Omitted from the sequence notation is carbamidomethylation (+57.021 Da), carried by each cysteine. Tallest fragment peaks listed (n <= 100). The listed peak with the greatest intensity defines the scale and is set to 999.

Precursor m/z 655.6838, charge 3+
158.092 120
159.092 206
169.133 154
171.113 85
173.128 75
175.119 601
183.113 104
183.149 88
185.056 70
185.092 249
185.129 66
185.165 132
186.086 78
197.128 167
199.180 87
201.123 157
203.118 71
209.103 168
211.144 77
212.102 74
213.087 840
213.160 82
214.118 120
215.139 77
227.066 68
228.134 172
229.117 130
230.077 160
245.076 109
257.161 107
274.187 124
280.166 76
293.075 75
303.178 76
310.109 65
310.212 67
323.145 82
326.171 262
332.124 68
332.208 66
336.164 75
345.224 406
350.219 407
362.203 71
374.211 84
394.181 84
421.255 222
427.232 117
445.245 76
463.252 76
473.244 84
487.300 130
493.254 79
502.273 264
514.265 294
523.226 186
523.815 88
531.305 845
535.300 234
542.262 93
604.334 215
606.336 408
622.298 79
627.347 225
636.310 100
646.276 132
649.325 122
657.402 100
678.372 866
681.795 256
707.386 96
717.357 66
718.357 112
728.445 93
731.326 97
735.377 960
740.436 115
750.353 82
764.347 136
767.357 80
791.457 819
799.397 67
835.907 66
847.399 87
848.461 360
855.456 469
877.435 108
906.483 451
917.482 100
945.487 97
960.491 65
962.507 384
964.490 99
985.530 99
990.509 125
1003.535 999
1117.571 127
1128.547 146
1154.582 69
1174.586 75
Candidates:
1. IVHANAELNPDLFWAVR (confident)
Mods: none; Precursor error: +1.4 ppm; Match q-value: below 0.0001
Identified fragments: {"y1-NH3": 158.092, "imm(W)": 159.092, "internal AV": 171.113, "y1": 175.119, "internal PD-CO": 185.092, "a2": 185.165, "internal AN": 186.086, "internal DL-CO": 201.123, "internal HA": 209.103, "internal NP": 212.102, "internal PD": 213.087, "b2": 213.160, "internal LN": 228.134, "internal DL": 229.117, "y2-NH3": 257.161, "y2": 274.187, "internal HAN": 323.145, "internal PDL": 326.171, "b3-H2O": 332.208, "y3": 345.224, "b3": 350.219, "internal HANA": 394.181, "b4": 421.255, "b9-NH3^2": 473.244, "y8^2": 502.273, "y4": 531.305, "b5": 535.300, "b6": 606.336, "y5": 678.372, "a7": 707.386, "b7-NH3": 718.357, "b7": 735.377, "y6": 791.457, "b8": 848.461, "y7": 906.483, "y16-H2O^2": 917.482, "b9-NH3": 945.487, "b9": 962.507, "y8-H2O": 985.530, "y8": 1003.535, "y9": 1117.571, "b11": 1174.586}

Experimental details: The study's record names Alteromonas macleodii and Ruegeria pomeroyi DSS-3. Sample details: strain: DSS-3; material: cells; medium: glucose + acetate. Digested with trypsin. Acquisition was done on Orbitrap Fusion.